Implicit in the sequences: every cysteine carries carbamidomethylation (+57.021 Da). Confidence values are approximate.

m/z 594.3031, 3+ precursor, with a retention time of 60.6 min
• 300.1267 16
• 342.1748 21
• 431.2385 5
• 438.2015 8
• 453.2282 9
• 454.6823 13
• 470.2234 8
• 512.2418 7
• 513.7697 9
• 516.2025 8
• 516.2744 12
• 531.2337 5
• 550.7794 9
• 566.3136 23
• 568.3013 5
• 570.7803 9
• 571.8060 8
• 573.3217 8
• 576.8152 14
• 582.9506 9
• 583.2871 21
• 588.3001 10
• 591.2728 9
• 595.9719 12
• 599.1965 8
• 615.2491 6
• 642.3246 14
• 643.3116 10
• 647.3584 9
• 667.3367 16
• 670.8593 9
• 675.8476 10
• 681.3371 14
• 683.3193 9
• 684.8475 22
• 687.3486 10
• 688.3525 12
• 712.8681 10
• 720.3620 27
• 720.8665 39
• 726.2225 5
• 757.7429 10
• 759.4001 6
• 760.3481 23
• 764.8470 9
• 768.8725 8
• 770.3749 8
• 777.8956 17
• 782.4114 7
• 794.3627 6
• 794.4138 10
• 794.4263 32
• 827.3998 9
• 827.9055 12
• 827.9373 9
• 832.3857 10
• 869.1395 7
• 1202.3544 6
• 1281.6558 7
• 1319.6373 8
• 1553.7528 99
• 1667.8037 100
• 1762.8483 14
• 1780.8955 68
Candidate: LNNASETEKIDLMFR (0.99)
Mass error: +2.8 ppm
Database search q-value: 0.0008
Specificity: one end was not made by the enzyme
Residues whose order the peaks leave open: T7-K9, M13-R15
Labelled peaks:
342.17: b3
453.23: y3
550.78: b10 2+
566.31: y4
568.30: y9-NH3 2+
576.82: y9 2+
588.30: precursor-H2O 3+
675.85: y11-H2O 2+
681.34: y5
684.85: y11 2+
720.36: y12 2+
720.87: y12 2+ isotope
768.87: y13-NH3 2+
794.43: y6
1281.66: y10
1553.75: y13
1667.80: y14
1780.90: precursor

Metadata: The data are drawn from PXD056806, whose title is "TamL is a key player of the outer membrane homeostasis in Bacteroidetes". Organism(s): Flavobacterium johnsoniae. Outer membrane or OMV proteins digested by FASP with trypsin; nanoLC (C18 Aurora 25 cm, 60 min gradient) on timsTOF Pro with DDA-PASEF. Sample conditions: medium: CYE medium. The protease here was trypsin. What were the spectra measured on? timsTOF Pro.